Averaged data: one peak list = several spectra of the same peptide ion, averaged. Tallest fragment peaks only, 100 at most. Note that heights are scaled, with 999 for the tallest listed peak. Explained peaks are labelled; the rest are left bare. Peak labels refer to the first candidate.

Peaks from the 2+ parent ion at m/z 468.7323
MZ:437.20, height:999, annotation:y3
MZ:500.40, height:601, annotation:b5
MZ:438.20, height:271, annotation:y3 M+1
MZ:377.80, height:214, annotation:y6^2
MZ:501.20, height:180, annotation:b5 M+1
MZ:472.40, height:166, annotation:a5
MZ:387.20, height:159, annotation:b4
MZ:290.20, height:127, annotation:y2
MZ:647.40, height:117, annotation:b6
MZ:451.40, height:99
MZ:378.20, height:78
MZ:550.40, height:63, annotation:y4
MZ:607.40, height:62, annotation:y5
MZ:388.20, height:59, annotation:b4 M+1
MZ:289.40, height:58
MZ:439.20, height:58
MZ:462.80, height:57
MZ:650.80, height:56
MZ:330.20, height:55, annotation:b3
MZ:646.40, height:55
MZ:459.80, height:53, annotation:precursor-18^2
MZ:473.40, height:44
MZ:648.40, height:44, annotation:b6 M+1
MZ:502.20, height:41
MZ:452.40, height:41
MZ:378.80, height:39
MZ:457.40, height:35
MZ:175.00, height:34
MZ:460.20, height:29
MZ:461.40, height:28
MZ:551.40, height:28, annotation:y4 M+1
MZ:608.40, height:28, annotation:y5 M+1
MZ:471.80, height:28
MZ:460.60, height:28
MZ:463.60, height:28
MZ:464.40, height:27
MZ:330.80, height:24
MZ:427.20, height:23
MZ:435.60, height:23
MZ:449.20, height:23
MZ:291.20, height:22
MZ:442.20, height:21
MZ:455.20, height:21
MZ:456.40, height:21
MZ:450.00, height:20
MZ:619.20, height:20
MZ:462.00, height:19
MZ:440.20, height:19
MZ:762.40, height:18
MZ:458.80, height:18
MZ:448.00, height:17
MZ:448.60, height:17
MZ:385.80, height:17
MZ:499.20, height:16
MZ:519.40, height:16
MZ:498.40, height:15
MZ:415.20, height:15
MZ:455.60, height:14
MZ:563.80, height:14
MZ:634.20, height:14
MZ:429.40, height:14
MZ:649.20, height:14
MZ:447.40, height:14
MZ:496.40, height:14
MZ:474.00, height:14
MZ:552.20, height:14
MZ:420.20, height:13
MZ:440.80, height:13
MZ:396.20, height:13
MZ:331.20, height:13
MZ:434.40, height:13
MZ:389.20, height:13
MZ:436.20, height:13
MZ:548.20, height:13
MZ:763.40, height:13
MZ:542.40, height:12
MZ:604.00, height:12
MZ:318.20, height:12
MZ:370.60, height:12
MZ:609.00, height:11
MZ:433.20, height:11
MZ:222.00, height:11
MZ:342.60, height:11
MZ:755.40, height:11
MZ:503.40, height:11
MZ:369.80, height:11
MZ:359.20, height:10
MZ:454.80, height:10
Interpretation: E(-18.01)AFGLFDR
Match confidence: confident
Modified residues: cyclisation to pyroglutamate on E1; Calculated mass: 935.4501 Da; Backbone bonds with an ion: 5 of 7; Stretches of unproven order: E1-A2, D7-R8

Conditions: Organism of origin: Danio rerio. Peptide fragmentation: CID. Fragment masses are of low resolution, good to about 0.5 m/z.